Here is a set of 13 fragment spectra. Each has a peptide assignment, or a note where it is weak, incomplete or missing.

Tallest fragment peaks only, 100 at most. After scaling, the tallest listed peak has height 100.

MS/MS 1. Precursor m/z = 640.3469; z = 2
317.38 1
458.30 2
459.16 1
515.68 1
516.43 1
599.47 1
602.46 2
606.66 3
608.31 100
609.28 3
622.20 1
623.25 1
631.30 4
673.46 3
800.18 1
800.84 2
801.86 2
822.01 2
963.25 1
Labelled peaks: no assignments
Best candidate: no peptide assigned

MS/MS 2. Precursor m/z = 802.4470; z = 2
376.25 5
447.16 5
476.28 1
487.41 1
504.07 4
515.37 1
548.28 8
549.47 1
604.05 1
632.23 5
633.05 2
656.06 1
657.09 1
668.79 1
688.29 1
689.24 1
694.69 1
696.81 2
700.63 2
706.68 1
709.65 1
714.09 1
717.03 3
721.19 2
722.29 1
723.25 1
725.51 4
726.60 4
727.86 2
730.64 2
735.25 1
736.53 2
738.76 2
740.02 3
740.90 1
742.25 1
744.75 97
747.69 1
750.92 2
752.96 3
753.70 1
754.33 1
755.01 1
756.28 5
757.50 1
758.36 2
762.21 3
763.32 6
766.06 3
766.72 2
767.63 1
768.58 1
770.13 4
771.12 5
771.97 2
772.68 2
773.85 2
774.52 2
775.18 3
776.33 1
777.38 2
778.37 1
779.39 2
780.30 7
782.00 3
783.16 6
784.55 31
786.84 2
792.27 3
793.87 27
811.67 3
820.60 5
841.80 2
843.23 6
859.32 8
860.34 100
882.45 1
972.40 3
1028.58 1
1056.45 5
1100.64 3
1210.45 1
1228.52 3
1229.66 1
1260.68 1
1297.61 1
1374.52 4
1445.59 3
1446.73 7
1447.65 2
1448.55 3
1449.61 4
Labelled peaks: y1 +K(tmt) (376.25); y2 +A (447.16); y3 +T (548.28); y8 (1100.64); b2 +(tmt)-NC(cam) (504.07); b3 +Q (632.23); b5 +LD (860.34); b7 +PV (1056.45); b9 +TA (1228.52); b5-17 (843.23); y3 iso1 (549.47); b3 iso1 (633.05); b9 iso1 (1229.66)
Best candidate: (tmt)-NC(cam)QLDPVTAK(tmt)
Chance of being right: 99%
Bonds covered: 6 of 9
Residues whose order the peaks leave open: N1-C2, L4-D5, P6-V7

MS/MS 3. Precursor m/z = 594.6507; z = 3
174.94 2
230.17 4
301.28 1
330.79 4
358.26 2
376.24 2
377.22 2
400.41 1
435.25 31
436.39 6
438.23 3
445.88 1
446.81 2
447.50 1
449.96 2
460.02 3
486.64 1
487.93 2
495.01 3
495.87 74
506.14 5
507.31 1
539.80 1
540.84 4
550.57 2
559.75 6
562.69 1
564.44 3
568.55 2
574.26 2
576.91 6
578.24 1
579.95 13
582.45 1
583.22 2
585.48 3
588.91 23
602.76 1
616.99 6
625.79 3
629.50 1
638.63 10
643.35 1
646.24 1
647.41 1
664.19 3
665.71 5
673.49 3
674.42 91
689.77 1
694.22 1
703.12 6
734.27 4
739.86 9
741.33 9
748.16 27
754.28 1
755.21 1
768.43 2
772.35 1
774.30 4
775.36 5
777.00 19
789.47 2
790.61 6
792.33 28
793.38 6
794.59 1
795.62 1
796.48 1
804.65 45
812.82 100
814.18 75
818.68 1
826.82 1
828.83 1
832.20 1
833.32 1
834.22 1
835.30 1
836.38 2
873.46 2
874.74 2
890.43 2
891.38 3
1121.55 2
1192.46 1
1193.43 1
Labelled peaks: y3 +FLR (435.25); y5 +ND (664.19); y6 +Q (792.33); y10(2+) (741.33); b2 +(tmt)-AG (358.26); b4(2+) +K(tmt)C(cam) (438.23); b5(2+) +D (495.87); b6(2+) +Q (559.75); b7(2+) +N (616.99); b8(2+) +D (674.42); b9(2+) +F (748.16); b10(2+) +L (804.65); y6-17 (775.36); y7-17 (890.43); b9-17(2+) (739.86); prec-18(3+) (588.91); y3 iso1 (436.39); y6 iso1 (793.38)
Best candidate: (tmt)-AGK(tmt)C(cam)DQNDFLR
Chance of being right: 99%
Bonds covered: 9 of 10
Residues whose order the peaks leave open: K3-C4

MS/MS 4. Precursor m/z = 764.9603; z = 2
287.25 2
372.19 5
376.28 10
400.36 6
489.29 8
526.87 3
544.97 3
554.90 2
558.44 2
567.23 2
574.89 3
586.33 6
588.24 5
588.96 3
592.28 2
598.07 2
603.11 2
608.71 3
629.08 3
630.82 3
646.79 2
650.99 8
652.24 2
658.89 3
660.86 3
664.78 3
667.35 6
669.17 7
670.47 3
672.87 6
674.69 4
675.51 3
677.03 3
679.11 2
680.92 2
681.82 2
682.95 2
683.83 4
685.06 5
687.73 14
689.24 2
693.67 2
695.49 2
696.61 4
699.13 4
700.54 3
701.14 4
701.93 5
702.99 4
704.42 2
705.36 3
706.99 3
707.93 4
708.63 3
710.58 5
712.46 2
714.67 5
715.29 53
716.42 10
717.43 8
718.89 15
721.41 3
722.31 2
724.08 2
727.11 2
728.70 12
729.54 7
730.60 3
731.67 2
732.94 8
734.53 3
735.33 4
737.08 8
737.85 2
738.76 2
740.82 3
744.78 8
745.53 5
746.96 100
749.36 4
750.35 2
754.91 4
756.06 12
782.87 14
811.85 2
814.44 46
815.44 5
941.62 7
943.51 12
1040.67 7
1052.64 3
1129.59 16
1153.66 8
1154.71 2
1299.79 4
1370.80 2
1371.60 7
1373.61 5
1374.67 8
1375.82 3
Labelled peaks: y1 +K(tmt) (376.28); y2 +I (489.29); y5 +PLD (814.44); y6 +E (943.51); b3 +(tmt)-NK(gg)E (715.29); b7 (1153.66); prec-18(2+) (756.06); b3 iso1 (716.42); y5 iso1 (815.44); b7 iso1 (1154.71)
Best candidate: (tmt)-NK(gg)EPLDIK(tmt)
Chance of being right: 90%
Bonds covered: 4 of 7
Residues whose order the peaks leave open: N1-K2, P4-D6

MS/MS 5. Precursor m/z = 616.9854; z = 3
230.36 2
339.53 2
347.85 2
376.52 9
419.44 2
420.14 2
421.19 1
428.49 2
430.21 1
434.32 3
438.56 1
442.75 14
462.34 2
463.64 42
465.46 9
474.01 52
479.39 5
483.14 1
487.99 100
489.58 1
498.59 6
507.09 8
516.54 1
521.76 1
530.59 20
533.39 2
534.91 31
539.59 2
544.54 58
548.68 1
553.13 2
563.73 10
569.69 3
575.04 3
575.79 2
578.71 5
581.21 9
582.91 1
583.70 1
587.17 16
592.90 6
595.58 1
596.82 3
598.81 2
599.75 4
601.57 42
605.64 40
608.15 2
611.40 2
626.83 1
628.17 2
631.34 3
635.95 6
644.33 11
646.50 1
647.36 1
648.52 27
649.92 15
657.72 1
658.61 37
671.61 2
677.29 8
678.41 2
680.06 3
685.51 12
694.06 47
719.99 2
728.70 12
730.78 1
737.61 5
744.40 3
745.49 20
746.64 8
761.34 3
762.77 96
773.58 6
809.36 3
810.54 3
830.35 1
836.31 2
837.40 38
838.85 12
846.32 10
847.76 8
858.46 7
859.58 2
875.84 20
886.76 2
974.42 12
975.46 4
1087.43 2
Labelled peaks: y1 +K(tmt) (376.52); y2 +S (463.64); y4 +NA (648.52); y5 +N (762.77); y6 +I (875.84); y7(2+) +H (507.09); y8(2+) +C(cam) (587.17); b3 +(tmt)-GFE (563.73); b6(2+) +NC(cam)H (487.99); b7(2+) +I (544.54); b8(2+) +N (601.57); b9(2+) +N (658.61); b10(2+) +A (694.06); b11(2+) +S (737.61); b11-18(2+) (728.70); prec-18(3+) (611.40)
Best candidate: (tmt)-GFENC(cam)HINNASK(tmt)
Chance of being right: 99%
Bonds covered: 9 of 11
Residues whose order the peaks leave open: G1-E3

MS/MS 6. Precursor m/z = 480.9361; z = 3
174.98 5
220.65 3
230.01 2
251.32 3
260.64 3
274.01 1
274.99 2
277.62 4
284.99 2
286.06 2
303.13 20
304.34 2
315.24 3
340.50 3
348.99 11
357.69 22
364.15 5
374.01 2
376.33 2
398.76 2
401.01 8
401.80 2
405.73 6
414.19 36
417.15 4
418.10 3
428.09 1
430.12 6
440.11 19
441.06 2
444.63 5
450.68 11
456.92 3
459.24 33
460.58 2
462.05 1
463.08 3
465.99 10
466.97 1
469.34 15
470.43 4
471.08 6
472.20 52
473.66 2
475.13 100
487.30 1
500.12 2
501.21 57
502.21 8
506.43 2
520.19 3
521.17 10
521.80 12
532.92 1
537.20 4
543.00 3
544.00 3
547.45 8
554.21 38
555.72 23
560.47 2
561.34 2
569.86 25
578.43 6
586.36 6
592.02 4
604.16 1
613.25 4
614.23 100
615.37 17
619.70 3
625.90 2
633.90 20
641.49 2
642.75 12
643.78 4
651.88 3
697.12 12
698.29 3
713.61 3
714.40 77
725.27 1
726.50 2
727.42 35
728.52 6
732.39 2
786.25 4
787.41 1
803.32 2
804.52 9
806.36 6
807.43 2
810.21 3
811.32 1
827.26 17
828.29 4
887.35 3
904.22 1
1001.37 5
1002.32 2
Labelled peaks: y1 +R (174.98); y2 +Q (303.13); y3 +H (440.11); y4 +N (554.21); y5 +C(cam) (714.40); y5(2+) (357.69); y6 +L (827.26); y6(2+) (414.19); y9(2+) +VAI (555.72); b2 +(tmt)-TV (430.12); b4 +AI (614.23); b5 +L (727.42); b5(2+) (364.15); b6 +C(cam) (887.35); b8(2+) +NH (569.86); b9(2+) +Q (633.90); y2-17 (286.06); y4-17 (537.20); b3 or b7(2+) (501.21); prec-18(3+) (475.13); y3 iso1 (441.06); b4 iso1 (615.37); b5 iso1 (728.52); y6 iso1 (828.29)
Best candidate: (tmt)-TVAILC(cam)NHQR
Chance of being right: 99%
Bonds covered: 8 of 9
Residues whose order the peaks leave open: A3-I4

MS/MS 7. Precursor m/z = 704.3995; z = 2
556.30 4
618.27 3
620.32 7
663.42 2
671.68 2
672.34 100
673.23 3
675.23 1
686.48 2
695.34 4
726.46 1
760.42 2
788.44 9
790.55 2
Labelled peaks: no assignments
Best candidate: no reliable match

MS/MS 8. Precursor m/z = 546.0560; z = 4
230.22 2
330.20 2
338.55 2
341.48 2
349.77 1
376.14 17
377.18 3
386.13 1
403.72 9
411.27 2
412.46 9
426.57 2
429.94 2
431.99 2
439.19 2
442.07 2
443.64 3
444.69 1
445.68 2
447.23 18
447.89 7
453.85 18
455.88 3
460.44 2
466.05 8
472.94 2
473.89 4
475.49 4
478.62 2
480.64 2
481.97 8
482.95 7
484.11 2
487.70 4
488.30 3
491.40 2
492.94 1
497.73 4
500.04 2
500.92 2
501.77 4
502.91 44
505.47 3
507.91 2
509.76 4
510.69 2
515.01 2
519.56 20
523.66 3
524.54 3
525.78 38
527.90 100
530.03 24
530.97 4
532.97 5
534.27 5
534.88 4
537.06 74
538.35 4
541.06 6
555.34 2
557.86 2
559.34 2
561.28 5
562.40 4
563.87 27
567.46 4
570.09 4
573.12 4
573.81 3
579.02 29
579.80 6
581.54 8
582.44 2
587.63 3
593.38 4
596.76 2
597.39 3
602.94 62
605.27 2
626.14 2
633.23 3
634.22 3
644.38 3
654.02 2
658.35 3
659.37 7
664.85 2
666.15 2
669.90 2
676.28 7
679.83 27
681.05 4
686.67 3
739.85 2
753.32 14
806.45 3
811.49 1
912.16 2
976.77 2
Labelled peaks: y1 +K(tmt) (376.14); b7(2+) (563.87); y1 iso1 (377.18)
Best candidate: (tmt)-EPLDM(ox)T(ph)NAVAIVILK(tmt)
Chance of being right: 45%
Not ruled out: other (55%)

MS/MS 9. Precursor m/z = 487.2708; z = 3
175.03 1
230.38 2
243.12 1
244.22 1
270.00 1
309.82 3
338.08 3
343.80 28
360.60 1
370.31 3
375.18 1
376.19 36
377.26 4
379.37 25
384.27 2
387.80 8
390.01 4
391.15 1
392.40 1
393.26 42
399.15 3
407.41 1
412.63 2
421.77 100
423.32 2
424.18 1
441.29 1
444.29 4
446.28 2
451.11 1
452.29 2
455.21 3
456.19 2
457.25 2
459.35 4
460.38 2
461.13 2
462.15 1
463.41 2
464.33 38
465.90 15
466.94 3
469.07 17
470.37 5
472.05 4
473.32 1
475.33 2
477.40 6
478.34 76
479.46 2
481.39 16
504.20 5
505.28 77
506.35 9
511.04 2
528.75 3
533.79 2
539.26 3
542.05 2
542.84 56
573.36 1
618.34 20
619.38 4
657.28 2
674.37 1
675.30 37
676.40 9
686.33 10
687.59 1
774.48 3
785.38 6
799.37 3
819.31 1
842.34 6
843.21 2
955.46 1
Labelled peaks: y1 +K(tmt) (376.19); y2 +E (505.28); y3 +L (618.34); y3(2+) (309.82); y4 +G (675.30); y4(2+) (338.08); y5 +V (774.48); y5(2+) (387.80); y6(2+) +M(ox) (461.13); b3 +(tmt)-HGD (539.26); b4 +M(ox) (686.33); b4(2+) (343.80); b5 +V (785.38); b5(2+) (393.26); b6 +G (842.34); b6(2+) (421.77); b7(2+) +L (478.34); b8(2+) +E (542.84); b6-18(2+) (412.63); b7-18(2+) (469.07); prec-18(3+) (481.39); y1 iso1 (377.26); y2 iso1 (506.35); y3 iso1 (619.38); y4 iso1 (676.40); b6 iso1 (843.21)
Best candidate: (tmt)-HGDM(ox)VGLEK(tmt)
Chance of being right: 99%
Bonds covered: 6 of 8
Residues whose order the peaks leave open: H1-D3

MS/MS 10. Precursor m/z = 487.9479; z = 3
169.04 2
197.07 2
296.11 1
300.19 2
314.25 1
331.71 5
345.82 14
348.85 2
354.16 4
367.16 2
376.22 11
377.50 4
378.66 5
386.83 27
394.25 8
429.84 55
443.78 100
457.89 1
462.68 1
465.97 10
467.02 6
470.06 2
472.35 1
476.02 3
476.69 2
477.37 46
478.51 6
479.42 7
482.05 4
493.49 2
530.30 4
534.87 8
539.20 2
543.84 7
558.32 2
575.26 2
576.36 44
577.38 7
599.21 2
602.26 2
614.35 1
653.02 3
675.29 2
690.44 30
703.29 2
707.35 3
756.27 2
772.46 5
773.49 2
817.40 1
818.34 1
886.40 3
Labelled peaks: y1 +K(tmt) (376.22); y2 +T (477.37); y3 +V (576.36); y5 +PV (772.46); y5(2+) (386.83); b1 +(tmt)-H (367.16); b2 +Y (530.30); b3 +C(cam) (690.44); b3(2+) (345.82); b4(2+) +P (394.25); b5 +V (886.40); b5(2+) (443.78); b7(2+) +VT (543.84); b7-18(2+) (534.87); y2 iso1 (478.51); y3 iso1 (577.38); y5 iso1 (773.49)
Best candidate: (tmt)-HYC(cam)PVVTK(tmt)
Chance of being right: 99%
Bonds covered: 7 of 7
Residues whose order the peaks leave open: none

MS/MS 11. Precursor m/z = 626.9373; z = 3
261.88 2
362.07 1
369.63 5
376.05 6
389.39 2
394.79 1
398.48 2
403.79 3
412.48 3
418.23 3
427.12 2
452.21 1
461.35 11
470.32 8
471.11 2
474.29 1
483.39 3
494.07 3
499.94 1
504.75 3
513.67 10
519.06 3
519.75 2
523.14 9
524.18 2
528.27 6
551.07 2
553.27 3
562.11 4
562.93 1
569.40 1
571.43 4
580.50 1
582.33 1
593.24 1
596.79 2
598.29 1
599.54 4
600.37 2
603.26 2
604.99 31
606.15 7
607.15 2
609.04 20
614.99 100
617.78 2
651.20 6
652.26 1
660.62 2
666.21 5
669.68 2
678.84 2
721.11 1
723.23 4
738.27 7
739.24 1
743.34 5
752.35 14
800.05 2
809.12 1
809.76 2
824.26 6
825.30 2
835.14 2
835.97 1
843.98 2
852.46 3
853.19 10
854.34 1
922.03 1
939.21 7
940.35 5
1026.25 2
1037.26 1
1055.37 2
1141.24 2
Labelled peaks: y3 +NSR (376.05); y4 +M(ox) (523.14); y5 +Q (651.20); y6 +S (738.27); y6(2+) (369.63); y7 +D (853.19); y7(2+) (427.12); y9(2+) +DS (528.27); b2 +(tmt)-TY (494.07); b4 +GD (666.21); b5 +G (723.23); b6 +T (824.26); b7 +D (939.21); b8 +S (1026.25); b8(2+) (513.67); b10(2+) +DS (614.99); b11(2+) +Q (678.84); b12(2+) +M(ox) (752.35); b8-18(2+) (504.75); b9-18(2+) (562.11); y4 iso1 (524.18); y5 iso1 (652.26); y6 iso1 (739.24); b6 iso1 (825.30); y7 iso1 (854.34)
Best candidate: (tmt)-TYGDGTDSDSQM(ox)NSR
Chance of being right: 99%
Bonds covered: 10 of 14
Residues whose order the peaks leave open: T1-Y2, G3-D4, N13-R15

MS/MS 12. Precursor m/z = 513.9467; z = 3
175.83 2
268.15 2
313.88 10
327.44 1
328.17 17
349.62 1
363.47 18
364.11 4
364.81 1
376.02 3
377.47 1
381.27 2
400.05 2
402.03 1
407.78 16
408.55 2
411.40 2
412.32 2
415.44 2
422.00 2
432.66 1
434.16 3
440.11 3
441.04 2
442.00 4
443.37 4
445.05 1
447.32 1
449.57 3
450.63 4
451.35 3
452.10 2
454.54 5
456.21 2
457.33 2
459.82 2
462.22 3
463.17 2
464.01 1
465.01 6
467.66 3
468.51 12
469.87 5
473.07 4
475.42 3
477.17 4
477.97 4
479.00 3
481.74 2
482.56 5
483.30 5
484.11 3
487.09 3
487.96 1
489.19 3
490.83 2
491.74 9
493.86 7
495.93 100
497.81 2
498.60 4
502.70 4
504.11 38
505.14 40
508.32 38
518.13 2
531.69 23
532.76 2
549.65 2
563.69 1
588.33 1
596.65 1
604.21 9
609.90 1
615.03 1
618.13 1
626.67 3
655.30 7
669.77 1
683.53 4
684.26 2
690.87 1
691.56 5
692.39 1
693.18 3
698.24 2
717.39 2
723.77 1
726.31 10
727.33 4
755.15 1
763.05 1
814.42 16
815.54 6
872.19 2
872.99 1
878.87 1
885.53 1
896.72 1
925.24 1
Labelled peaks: y5 (505.14); y8 +PLV (814.42); y8(2+) (407.78); b4 (655.30); b4(2+) (328.17); b5 +A (726.31); b5(2+) (363.47); b7(2+) +PL (468.51); y11-17(2+) or y11-18(2+) (531.69); y6 or b10(2+) (604.21); prec-18(3+) (508.32); b5 iso1 (727.33); y8 iso1 (815.54)
Best candidate: (tmt)-C(cam)AGHAPLVTAASR
Chance of being right: 99%
Bonds covered: 4 of 12
Residues whose order the peaks leave open: C1-H4, P6-L7, T9-R13

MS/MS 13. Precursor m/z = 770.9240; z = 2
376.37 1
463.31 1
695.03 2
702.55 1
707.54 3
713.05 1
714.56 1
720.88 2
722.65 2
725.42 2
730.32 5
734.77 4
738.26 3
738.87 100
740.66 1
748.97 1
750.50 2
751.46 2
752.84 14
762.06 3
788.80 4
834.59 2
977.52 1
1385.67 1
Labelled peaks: no assignments
Best candidate: no confident match

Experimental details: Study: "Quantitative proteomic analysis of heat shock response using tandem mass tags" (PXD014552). Sampled organism(s): Saccharomyces cerevisiae. The fragment scans are low resolution (about ±0.5 m/z).